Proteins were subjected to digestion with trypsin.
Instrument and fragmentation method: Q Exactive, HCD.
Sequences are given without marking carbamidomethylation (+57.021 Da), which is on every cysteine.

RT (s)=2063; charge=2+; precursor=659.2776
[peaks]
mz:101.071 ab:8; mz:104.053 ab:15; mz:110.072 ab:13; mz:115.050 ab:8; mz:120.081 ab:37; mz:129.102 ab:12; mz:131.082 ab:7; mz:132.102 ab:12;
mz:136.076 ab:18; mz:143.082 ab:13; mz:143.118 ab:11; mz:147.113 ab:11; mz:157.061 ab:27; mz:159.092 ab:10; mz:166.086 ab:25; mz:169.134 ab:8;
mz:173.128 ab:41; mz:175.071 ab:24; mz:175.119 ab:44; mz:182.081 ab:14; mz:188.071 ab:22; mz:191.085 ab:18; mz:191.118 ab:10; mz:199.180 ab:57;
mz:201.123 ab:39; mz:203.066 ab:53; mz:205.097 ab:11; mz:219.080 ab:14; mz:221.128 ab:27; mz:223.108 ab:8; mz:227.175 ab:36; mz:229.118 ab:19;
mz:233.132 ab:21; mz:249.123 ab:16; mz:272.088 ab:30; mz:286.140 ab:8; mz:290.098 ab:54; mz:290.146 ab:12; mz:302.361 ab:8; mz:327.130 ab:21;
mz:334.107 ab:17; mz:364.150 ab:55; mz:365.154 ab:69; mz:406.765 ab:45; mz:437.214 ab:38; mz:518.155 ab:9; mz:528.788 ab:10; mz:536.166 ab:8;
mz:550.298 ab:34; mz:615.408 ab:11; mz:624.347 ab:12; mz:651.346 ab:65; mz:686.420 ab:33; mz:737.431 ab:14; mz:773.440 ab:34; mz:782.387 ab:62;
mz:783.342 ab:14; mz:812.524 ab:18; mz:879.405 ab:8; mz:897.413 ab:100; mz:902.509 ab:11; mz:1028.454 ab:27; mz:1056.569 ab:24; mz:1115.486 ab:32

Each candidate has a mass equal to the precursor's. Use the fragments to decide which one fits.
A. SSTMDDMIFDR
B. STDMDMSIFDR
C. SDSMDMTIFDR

Answer: C

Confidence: 99%
Interpreted peaks:
104.05 → imm M
120.08 → imm F
175.07 → a2
175.12 → y1
191.09 → internal SM-CO
203.07 → b2
219.08 → internal SM
272.09 → b3-H2O
290.10 → b3
290.15 → y2
334.11 → internal DSM
437.21 → y3
518.16 → b5-H2O
536.17 → b5
550.30 → y4
651.35 → y5
782.39 → y6
879.41 → y7-H2O
897.41 → y7
1028.45 → y8
1115.49 → y9